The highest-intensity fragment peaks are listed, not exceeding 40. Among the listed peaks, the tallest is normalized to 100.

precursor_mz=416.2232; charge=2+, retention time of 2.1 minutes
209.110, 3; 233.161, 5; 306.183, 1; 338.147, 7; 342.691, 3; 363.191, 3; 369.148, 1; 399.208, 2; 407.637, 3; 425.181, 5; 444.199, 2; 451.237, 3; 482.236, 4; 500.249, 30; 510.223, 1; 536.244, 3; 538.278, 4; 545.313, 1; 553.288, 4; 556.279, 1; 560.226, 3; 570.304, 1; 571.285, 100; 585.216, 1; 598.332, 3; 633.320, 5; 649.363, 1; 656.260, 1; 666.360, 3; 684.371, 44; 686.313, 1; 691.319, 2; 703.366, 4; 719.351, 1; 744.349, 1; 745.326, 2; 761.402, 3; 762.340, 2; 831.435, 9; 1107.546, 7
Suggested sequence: FLAHESK [confident, 99%]
Mods: none
Elemental formula: C38H58N10O11
Intensity explained: 75%
Backbone bonds with an ion: 4 of 6
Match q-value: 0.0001
From protein: Temptin (AM587_10005730, W2P0R5)
Neutral mass: 830.432 Da
Interpreted peaks: 233.161 a2 | 338.147 internal AHE | 342.691 y6++ | 363.191 y3 | 425.181 internal AHES | 482.236 y4-H2O | 500.249 y4 | 571.285 y5 | 666.360 y6-H2O | 684.371 y6 | 831.435 parent

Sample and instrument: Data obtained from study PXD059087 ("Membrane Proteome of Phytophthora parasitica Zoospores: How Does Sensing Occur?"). The sample was sourced from Phytophthora nicotianae. Recorded for this sample: material: zoospore flagella membrane fraction; time: zoospore stage; medium: V8 liquid medium, then 2% water agar for 7 days, zoospores released in water; extract: membrane-enriched (Mem-PER), SDS-PAGE gel band in-gel tryptic digest. Proteolytic enzyme: trypsin. The spectra were recorded on timsTOF Pro.